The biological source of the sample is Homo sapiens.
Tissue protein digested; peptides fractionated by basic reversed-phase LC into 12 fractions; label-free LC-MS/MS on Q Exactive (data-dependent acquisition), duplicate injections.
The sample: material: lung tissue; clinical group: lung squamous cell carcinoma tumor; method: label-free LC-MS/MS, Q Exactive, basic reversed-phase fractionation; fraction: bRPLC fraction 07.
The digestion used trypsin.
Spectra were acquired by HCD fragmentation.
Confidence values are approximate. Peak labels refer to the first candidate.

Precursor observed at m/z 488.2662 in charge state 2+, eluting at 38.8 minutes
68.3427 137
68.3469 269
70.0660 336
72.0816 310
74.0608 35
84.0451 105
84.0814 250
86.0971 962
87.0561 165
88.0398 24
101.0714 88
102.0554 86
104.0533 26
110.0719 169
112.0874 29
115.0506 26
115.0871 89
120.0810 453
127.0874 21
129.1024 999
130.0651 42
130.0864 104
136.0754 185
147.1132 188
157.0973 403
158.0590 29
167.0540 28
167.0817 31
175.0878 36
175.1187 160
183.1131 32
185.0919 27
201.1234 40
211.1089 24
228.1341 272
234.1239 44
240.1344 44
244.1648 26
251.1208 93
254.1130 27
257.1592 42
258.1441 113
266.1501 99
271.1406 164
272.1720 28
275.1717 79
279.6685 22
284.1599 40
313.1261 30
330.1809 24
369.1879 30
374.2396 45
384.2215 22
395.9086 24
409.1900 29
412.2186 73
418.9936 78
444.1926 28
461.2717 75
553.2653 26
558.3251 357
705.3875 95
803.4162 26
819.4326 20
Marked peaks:
  147.1132 y1 +K
  275.1717 y2 +Q
  374.2396 y3 +V
  461.2717 y4 +S
  558.3251 y5 +P
  279.6685 y5++
  705.3875 y6 +F
  819.4326 y7 +N
  157.0973 b1 +[Carbamyl]-L
  271.1406 b2 +N
  130.0864 y1-NH3
  257.1592 y2-H2O
  258.1441 y2-NH3
  254.1130 b2-NH3
  129.1024 a1
  167.0817 PS-H2O internal
  185.0919 PS internal
  228.1341 VQ internal
  266.1501 PSV-H2O internal
  284.1599 PSV internal
  412.2186 PSVQ internal
  70.0660 imm. P
  72.0816 imm. V
  84.0451 imm. Q-NH3
  84.0814 imm. K-NH3
  86.0971 imm. L/I
  87.0561 imm. N
  101.0714 imm. Q
  120.0810 imm. F
Sequence: [Carbamyl]-LNFPSVQK (almost certain)
Calculated mass: 974.5185 Da
Mass error: -0.7 ppm
Explained intensity: 74%
Protein: Alpha-2-macroglobulin-like protein 1 (A2ML1, A8K2U0)
Residues: 31-38
Organism: Homo sapiens
Precursor neutral mass: 974.518 Da
Residues the ladder does not order: none